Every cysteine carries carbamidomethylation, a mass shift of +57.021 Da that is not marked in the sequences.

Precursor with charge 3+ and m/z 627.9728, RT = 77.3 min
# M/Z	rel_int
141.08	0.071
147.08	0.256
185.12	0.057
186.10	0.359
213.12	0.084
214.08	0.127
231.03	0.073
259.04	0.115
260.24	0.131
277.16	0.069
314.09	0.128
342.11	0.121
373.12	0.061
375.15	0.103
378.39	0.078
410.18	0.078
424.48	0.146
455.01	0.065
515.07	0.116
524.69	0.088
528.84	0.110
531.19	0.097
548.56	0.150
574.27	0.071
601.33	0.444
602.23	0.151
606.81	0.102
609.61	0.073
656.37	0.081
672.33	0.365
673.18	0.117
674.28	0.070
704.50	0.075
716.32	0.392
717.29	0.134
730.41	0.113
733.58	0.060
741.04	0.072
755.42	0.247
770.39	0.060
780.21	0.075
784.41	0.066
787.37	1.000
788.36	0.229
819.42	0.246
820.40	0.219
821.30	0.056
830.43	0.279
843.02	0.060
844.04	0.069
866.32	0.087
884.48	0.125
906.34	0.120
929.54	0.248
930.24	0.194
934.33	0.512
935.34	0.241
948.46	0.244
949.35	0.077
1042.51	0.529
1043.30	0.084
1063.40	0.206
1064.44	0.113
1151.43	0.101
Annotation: y1+ +K at 147.08, y2+ +L at 260.24, y5+ +NQV at 601.33, y6+ +A at 672.33, y7+ +M(ox) at 819.42, y7++ at 410.18, y8+ +E at 948.46, y9++ +F at 548.56, y13++ at 755.42, b3+ +DTR at 373.12, b6+ +LDD at 716.32, b7+ +A at 787.37, b8+ +F at 934.33, b9+ +E at 1063.40, b7-NH3+ at 770.39, y5+ 13C at 602.23, y6+ 13C at 673.18, b6+ 13C at 717.29, b7+ 13C at 788.36, b8+ 13C at 935.34, y8+ 13C at 949.35, b9+ 13C at 1064.44
Potential peptides:
- DTRLDDAFEM(ox)ANQVLK 0.99
Mass error: +1.5 ppm
Matched intensity: 52%
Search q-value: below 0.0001
Source protein: Cell division protein FtsZ (ftsZ, D6GRV7)
Location: 177-192
Stretches of unproven order: D1-R3, L4-D6, N12-V14

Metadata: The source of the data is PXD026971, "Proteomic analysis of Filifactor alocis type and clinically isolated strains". Biological source: Filifactor alocis. Experimental condition: material: cells; medium: fastidious anaerobe agar; time: 3 days; extract: tryptic digest (PreOmics iST). Digestion: trypsin. Fragment spectra were generated by HCD and measured on Orbitrap Fusion. MS2 resolution: low (0.5 m/z tolerance).